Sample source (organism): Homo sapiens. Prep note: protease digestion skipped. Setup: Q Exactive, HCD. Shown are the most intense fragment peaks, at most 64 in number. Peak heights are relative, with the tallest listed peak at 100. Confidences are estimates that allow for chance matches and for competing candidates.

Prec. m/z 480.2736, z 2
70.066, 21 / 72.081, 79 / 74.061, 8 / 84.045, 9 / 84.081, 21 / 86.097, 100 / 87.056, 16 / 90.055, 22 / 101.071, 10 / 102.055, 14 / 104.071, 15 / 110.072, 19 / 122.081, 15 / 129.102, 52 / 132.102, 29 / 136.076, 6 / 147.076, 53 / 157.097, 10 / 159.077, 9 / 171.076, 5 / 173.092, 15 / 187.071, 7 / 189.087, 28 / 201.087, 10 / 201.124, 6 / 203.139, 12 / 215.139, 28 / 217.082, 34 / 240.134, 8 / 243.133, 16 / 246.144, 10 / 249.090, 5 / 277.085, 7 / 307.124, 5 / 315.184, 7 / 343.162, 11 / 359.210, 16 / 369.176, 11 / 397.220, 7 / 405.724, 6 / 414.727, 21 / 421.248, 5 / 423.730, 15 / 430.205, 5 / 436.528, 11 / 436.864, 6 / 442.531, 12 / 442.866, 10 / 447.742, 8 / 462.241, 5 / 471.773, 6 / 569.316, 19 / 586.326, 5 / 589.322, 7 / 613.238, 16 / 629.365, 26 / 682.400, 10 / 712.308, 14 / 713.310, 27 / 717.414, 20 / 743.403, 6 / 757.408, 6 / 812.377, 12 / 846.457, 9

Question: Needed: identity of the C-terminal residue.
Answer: That is leucine or isoleucine (L/I).

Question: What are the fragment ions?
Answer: 132.102 is y1 +L, 203.139 is y2 +A, 589.322 is y5 +EEK, 717.414 is y6 +K, 359.210 is y6 2+, 846.457 is y7 +E, 423.730 is y7 2+, 243.133 is b2 +LE, 757.408 is b6, 414.727 is b7 2+ +A, 405.724 is b7-H2O 2+, 215.139 is a2, 84.045 is imm. E-H2O, 84.081 is imm. K-NH3, 86.097 is imm. L/I, 102.055 is imm. E

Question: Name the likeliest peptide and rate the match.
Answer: LEKEEKAL - high

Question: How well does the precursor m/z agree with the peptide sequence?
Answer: Against the calculated m/z of 480.2740, the error is -0.9 ppm.

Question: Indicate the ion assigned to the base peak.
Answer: The ion imm. L/I gives the peak at m/z 86.097; it corresponds to the immonium ion of leucine or isoleucine.